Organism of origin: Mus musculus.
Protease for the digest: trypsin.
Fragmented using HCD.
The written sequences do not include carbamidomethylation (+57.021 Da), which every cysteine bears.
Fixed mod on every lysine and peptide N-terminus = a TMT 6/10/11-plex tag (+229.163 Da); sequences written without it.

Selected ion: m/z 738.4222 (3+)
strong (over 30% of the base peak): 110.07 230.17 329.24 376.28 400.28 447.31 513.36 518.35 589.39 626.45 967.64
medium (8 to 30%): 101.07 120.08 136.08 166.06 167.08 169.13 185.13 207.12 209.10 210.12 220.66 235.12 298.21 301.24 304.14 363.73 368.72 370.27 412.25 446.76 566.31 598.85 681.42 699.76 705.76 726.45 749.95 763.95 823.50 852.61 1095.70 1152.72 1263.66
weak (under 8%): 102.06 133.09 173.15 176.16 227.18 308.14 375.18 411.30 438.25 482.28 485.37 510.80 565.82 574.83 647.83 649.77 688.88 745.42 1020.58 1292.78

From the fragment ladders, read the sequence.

The neutral mass calculated from the precursor m/z 738.4222 and charge 3+ is 2212.245 Da.

y series read C-terminus first; origin at water plus a proton (19.018):
y1 376.28: +357.26 = K(+229.16)
y2 447.31: +71.03 = A
y3 518.35: +71.04 = A
y4 589.39: +71.04 = A
y5 726.45: +137.06 = H
y6 823.50: +97.05 = P
Intact peptide (MH+) less the final y ion: 1389.75 = a gap that this step does not resolve

b series, read from the N-terminus, beginning at a proton (1.007):
b1 329.24: +328.23 = V with the terminal +229.16
b2 400.28: +71.04 = A
b3 513.36: +113.08 = L/I
b4 626.45: +113.09 = L/I
b6 852.61: +226.16 = possibly L/I + L/I
b7 967.64: +115.03 = D
b8 1095.70: +128.06 = Q
b9 1152.72: +57.02 = G

Joining the ladders at b 1152.72 and y 823.50: 238.04 = a gap that this step does not resolve

Reading, N- to C-terminus: VALL<226.16>DQG<238.04>PHAAAK (unresolved stretches are given as masses). Read L as L or I.

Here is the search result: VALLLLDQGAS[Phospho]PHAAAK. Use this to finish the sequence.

LL accounts for the 226.16 gap (calc. 226.168).
AS[Phospho] accounts for the 238.04 gap (calc. 238.035).
Its calculated mass is 2212.239 Da, and the precursor gives 2212.245.

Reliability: confident
Peak annotations: 101.07 = imm. Q, 110.07 = imm. H, 185.13 = int AL, 207.12 = int PH-CO, 209.10 = int HA, 227.18 = int LL, 230.17 = whole tag, 235.12 = int PH, 298.21 = int ALL, 301.24 = a_1, 329.24 = b_1, 363.73 = y_5 2+, 376.28 = y_1, 400.28 = b_2, 411.30 = int ALLL, 412.25 = y_6 2+, 446.76 = y_7-H3PO4 2+, 447.31 = y_2, 482.28 = y_8-H3PO4 2+, 485.37 = a_3, 510.80 = y_9-H3PO4 2+, 513.36 = b_3, 518.35 = y_3, 574.83 = y_10-H3PO4 2+, 589.39 = y_4, 626.45 = b_4, 688.88 = y_12-H3PO4 2+, 705.76 = parent-H3PO4 3+, 726.45 = y_5, 745.42 = y_13-H3PO4 2+, 763.95 = b_13-H3PO4 2+, 823.50 = y_6, 852.61 = b_6, 967.64 = b_7, 1020.58 = y_9-H3PO4, 1095.70 = b_8, 1152.72 = b_9, 1263.66 = y_11-H3PO4, 1292.78 = b_11-H3PO4